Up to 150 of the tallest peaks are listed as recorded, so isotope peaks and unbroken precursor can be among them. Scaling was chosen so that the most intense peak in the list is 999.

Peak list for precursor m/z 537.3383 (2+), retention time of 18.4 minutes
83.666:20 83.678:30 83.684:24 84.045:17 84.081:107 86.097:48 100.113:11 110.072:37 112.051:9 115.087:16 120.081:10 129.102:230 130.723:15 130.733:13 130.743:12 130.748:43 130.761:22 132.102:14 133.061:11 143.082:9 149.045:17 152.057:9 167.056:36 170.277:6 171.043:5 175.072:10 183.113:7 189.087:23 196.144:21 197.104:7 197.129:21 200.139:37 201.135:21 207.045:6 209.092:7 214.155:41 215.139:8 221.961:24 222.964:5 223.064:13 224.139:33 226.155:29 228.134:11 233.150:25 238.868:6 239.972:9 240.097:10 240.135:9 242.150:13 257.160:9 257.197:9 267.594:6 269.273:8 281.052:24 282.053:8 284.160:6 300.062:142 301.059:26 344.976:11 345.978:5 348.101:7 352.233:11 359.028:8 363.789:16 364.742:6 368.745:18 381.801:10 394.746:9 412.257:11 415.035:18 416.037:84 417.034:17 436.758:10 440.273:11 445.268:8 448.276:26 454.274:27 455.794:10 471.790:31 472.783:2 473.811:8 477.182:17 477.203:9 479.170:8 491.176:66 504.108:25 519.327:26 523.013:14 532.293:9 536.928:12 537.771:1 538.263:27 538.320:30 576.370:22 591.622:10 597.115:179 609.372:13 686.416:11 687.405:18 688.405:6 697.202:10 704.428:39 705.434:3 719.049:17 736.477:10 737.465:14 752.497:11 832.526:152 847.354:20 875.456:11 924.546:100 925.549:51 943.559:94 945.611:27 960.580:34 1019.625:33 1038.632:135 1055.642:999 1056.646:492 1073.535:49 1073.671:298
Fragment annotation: 132.102 [y1+], 233.150 [y2+], 448.276 [y4+], 576.370 [y5+], 704.428 [y6+], 832.526 [y7+], 945.611 [y8+], 242.150 [b2+], 471.790 [b8++], 215.139 [y2-H2O+], 686.416 [y6-H2O+], 687.405 [y6-NH3+], 224.139 [b2-H2O+], 352.233 [b3-H2O+], 609.372 [b5-NH3+], 736.477 [b6-H2O+], 737.465 [b6-NH3+], 368.745 [b6-H2O++], 412.257 [b7-H2O++], 214.155 [a2+], 1073.671 [prec+], 84.045 [imm. Q-NH3], 84.081 [imm. K-NH3], 86.097 [imm. L/I], 688.405 [y6-NH3+ M+1], 705.434 [y6+ M+1]
Potential peptides:
* QLKQKKSTL (prob. 99%)
Calculated mass: 1072.6604 Da
Error: +1.5 ppm
Matched intensity: 21%
Protein match: Transcription termination factor 2 (TTF2, Q9UNY4)
Position in protein: 420-428
Observed mass: 1072.662 Da

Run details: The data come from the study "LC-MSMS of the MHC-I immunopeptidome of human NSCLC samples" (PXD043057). In terms of species, the sample is from Homo sapiens. Sample conditions: material: lung tumor tissue; clinical group: non-small cell lung carcinoma; extract: MHC class I immunoprecipitation (W6/32), eluted peptides. The workflow contained no protease digestion step. Instrument | orbitrap.